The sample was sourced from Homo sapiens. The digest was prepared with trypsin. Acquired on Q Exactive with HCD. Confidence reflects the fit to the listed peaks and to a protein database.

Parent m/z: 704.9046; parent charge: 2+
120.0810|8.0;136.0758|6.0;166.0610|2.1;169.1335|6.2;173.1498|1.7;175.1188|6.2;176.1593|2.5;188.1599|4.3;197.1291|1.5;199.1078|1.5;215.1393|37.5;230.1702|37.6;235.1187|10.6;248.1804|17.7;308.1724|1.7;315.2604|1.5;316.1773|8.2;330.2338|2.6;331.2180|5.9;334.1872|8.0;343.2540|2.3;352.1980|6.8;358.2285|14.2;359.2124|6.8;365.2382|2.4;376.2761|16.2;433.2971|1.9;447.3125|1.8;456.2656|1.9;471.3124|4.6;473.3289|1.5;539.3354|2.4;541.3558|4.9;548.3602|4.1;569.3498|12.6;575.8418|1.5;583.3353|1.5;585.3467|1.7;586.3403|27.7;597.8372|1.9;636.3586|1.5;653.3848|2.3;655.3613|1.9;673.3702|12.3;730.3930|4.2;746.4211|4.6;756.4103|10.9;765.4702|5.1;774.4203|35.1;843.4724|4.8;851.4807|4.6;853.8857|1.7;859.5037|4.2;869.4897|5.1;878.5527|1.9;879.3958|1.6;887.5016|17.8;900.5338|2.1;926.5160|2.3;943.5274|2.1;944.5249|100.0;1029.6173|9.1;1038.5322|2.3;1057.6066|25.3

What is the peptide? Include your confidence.
#1 (+229.16)-QLDSTIGIHPV: very strong, 99%

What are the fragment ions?
* 215.1393 = y2
* 352.1980 = y3
* 358.2285 = b1
* 471.3124 = b2
* 586.3403 = b3
* 673.3702 = b4
* 774.4203 = b5
* 887.5016 = b6
* 944.5249 = b7
* 1057.6066 = b8
* 597.8372 = b9 2+
* 197.1291 = y2-H2O
* 334.1872 = y3-H2O
* 655.3613 = b4-H2O
* 756.4103 = b5-H2O
* 869.4897 = b6-H2O
* 926.5160 = b7-H2O
* 330.2338 = a1
* 746.4211 = a5
* 859.5037 = a6
* 1029.6173 = a8
* 235.1187 = int(HP)
* 308.1724 = int(GIH)
* 230.1702 = tag ion

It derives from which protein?
Thioredoxin reductase 1, cytoplasmic (TXNRD1, Q16881), residues 614 to 624.

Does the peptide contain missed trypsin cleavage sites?
None were missed.

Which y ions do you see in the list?
y2 and y3.